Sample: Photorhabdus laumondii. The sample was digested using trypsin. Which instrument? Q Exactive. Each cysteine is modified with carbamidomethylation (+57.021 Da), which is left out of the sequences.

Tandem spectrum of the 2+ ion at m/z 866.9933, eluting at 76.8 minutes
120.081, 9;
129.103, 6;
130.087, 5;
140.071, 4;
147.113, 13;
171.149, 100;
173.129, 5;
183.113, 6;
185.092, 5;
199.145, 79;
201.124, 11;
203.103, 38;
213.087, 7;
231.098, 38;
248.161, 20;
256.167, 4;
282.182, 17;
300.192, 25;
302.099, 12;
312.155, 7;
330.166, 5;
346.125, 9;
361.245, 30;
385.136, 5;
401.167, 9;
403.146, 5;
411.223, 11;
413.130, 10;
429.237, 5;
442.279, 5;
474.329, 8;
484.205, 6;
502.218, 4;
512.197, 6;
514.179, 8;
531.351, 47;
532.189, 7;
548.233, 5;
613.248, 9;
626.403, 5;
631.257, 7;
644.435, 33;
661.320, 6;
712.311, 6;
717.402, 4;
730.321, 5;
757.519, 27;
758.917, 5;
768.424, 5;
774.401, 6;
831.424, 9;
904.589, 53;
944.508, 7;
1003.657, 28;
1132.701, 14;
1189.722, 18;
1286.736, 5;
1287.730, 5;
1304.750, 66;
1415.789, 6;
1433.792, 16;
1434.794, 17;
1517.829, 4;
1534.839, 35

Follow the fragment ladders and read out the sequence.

The precursor ion at m/z 866.9933 carries charge 2+, so its neutral mass is 1731.972 Da.

From the C-terminus, the y series, with water plus one proton (19.018) as its origin:
y1 147.113: +128.095 = K
y2 248.161: +101.048 = T
y3 361.245: +113.084 = L/I
y4 474.329: +113.084 = L/I
y5 531.351: +57.022 = G
y6 644.435: +113.084 = L/I
y7 757.519: +113.084 = L/I
y8 904.589: +147.070 = F
y9 1003.657: +99.068 = V
y10 1132.701: +129.044 = E
y11 1189.722: +57.021 = G
y12 1304.750: +115.028 = possibly D
y13 1433.792: +129.042 = E
y14 1534.839: +101.047 = T
Last y ion to whole peptide (MH+): 198.14 = possibly V + V

The b series is read from the N-terminus and starts from a proton (1.007):
b2 199.145: +198.138 = possibly V + V
b3 300.192: +101.047 = T
b4 429.237: +129.045 = E
b 730.321: +301.084 = a gap that this step does not resolve

The steps fix (198.138 Da)TE(115.028 Da)GEVFLLGLLTK, where a mass stands for residues that they leave open. L = Leu or Ile.

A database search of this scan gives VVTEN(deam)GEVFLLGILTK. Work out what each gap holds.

198.138: VV, 198.137 by calculation
115.028: N(deam), 115.027 by calculation
Calculated mass 1731.966 Da; observed 1731.972 Da.

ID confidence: very strong, 99%
Matched peaks:
| m/z | ion |
|---|---|
| 120.081 | immonium F |
| 129.103 | y1-H2O |
| 130.087 | y1-NH3 |
| 147.113 | y1 |
| 171.149 | a2 |
| 173.129 | internal-VT-CO |
| 183.113 | internal-VT-H2O |
| 199.145 | b2 |
| 201.124 | internal-VT |
| 203.103 | internal-TE-CO |
| 213.087 | internal-TE-H2O |
| 231.098 | internal-TE |
| 248.161 | y2 |
| 282.182 | b3-H2O |
| 300.192 | b3 |
| 302.099 | internal-EN(deam)G |
| 312.155 | internal-VTE-H2O |
| 330.166 | internal-VTE |
| 346.125 | internal-TEN(deam) |
| 361.245 | y3 |
| 401.167 | internal-N(deam)GEV |
| 403.146 | internal-TEN(deam)G |
| 411.223 | b4-H2O |
| 429.237 | b4 |
| 474.329 | y4 |
| 531.351 | y5 |
| 644.435 | y6 |
| 712.311 | b7-H2O |
| 717.402 | y13^2+ |
| 730.321 | b7 |
| 757.519 | y7 |
| 758.917 | y14-H2O^2+ |
| 904.589 | y8 |
| 1003.657 | y9 |
| 1132.701 | y10 |
| 1189.722 | y11 |
| 1286.736 | y12-H2O |
| 1287.730 | y12-NH3 |
| 1304.750 | y12 |
| 1415.789 | y13-H2O |
| 1433.792 | y13 |
| 1434.794 | y13 13C |
| 1534.839 | y14 |